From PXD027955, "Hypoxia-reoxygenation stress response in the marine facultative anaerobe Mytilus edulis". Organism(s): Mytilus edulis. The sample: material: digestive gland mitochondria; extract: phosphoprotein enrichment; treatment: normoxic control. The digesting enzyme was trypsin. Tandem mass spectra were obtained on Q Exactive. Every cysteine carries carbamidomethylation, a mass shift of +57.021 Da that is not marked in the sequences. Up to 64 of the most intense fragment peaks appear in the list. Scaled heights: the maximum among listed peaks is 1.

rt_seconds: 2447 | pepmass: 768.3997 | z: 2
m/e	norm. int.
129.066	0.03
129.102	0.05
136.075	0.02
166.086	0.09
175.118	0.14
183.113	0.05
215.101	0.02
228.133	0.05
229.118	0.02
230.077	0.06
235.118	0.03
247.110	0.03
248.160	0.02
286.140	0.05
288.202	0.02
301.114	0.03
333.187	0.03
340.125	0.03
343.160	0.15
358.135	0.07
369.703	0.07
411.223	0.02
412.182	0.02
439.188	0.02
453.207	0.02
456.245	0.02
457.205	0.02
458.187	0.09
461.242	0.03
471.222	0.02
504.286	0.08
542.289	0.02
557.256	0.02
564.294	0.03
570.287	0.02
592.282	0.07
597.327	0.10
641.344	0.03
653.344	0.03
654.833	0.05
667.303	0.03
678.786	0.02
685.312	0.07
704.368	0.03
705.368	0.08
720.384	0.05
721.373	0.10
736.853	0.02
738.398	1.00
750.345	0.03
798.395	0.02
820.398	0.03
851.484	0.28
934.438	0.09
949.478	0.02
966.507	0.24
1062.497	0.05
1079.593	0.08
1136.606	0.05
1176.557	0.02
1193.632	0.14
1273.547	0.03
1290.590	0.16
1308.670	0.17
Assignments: 175.12 (y1), 504.29 (y4), 641.34 (y5), 738.40 (y6), 851.48 (y7), 966.51 (y8), 1079.59 (y9), 1136.61 (y10), 1193.63 (y11), 597.33 (y11++), 1308.67 (y12), 654.83 (y12++), 704.37 (y13++), 129.07 (b2), 228.13 (b3), 343.16 (b4), 457.21 (b6), 570.29 (b7), 685.31 (b8), 798.40 (b9), 720.38 (y6-H2O), 721.37 (y6-NH3), 949.48 (y8-NH3), 439.19 (b6-H2O), 667.30 (b8-H2O), 542.29 (a7), 215.10 (int(VD)), 229.12 (int(LD)), 230.08 (int(DGG)), 235.12 (int(PH)), 286.14 (int(AVD))
Peptide call: GAVDGGLDIPHSNKR 99%
Elemental formula: C64H106N22O22
Calculated mass: 1534.7852 Da
Precursor error: -0.2 ppm
Intensity explained: 70%
Bond coverage: 11 of 14
Residues the ladder does not order: G1-A2, S12-K14